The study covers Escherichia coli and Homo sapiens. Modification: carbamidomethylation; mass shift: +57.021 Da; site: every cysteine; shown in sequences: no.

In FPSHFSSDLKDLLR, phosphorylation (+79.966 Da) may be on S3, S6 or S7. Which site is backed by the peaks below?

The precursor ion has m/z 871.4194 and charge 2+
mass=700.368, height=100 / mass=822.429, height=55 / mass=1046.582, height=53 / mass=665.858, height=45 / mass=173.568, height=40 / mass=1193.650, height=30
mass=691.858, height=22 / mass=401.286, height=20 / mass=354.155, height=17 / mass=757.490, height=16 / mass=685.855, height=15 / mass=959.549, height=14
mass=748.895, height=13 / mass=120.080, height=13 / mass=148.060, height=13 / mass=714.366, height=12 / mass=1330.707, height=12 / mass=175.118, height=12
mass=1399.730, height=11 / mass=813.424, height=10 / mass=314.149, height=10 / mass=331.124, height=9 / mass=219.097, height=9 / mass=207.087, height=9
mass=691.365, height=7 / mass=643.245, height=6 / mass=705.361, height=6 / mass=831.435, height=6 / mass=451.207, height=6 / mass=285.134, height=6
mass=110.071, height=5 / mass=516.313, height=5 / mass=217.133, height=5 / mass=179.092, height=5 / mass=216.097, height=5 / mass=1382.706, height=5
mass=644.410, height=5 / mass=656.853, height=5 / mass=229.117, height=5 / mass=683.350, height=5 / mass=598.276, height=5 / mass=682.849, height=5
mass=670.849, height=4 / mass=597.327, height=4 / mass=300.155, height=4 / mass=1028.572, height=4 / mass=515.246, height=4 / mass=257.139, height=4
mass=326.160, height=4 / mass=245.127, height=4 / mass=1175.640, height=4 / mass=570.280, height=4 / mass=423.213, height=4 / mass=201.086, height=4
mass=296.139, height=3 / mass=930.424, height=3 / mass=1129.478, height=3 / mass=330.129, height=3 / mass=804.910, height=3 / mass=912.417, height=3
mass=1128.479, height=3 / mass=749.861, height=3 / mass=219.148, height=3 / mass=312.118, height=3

Judged by y11^2 at 665.858, y9 at 1046.582 and y10 at 1193.650, the fit is to S3 and not to S6. There is a fit between y11^2 at 665.858, y9 at 1046.582 and y10 at 1193.650 and S3, and none between y11^2 at 665.858, y9 at 1046.582 and y10 at 1193.650 and S7. Modification site S3, peptide FPS[Phospho]HFSSDLKDLLR.

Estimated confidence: confident
Peak annotations: 175.118 y1 | 401.286 y3 | 516.313 y4 | 644.410 y5 | 757.490 y6 | 959.549 y8 | 1046.582 y9 | 1193.650 y10 | 597.327 y10^2 | 1330.707 y11 | 665.858 y11^2 | 245.127 b2 | 1028.572 y9-H2O | 1175.640 y10-H2O | 656.853 y11-H2O^2 | 1399.730 y12-H3PO4 | 700.368 y12-H3PO4^2 | 748.895 y13-H3PO4^2 | 314.149 b3-H3PO4 | 451.207 b4-H3PO4 | 598.276 b5-H3PO4 | 217.133 a2 | 822.429 p-H3PO4^2 | 229.117 int. DL | 257.139 int. HF-CO | 285.134 int. HF | 110.071 immonium H | 120.080 immonium F